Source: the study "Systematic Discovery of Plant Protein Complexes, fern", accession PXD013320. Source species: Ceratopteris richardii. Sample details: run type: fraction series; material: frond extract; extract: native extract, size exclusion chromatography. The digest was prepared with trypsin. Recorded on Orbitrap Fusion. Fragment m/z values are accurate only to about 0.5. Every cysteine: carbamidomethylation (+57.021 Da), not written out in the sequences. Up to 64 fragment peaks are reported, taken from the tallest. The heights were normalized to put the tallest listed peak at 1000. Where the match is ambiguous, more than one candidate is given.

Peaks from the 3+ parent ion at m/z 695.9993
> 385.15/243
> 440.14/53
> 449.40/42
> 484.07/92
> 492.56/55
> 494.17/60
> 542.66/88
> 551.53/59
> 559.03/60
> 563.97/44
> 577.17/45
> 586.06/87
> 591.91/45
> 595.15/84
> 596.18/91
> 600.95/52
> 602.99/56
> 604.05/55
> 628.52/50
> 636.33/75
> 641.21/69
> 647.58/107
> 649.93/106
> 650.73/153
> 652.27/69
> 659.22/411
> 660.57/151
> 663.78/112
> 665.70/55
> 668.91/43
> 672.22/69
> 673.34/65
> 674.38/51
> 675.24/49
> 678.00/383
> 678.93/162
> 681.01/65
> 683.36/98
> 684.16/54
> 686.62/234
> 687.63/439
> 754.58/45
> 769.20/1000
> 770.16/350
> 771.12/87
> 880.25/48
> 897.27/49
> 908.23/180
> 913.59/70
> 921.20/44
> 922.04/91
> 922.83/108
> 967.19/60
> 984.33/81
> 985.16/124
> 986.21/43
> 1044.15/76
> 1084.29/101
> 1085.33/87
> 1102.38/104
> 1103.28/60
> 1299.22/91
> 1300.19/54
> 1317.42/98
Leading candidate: ELDSADKEDVSQPPIADEK
Confidence in the match: leaning
Could also be: n/a
Observed mass: 2084.976 Da
Ion assignments:
385.15 y7++
492.56 y9++
542.66 y10++ or b10-H2O++
551.53 b10++
586.06 b11-H2O++
595.15 b11++
650.73 b12-NH3++ or b12-H2O++
659.22 b12++
672.22 y6+
769.20 y7+
770.16 y7+ isotope
880.25 y8-NH3+
922.83 y17++
984.33 y9+
1084.29 b10-H2O+
1085.33 b10-H2O+ isotope
1102.38 b10+
1103.28 b10+ isotope
1317.42 b12+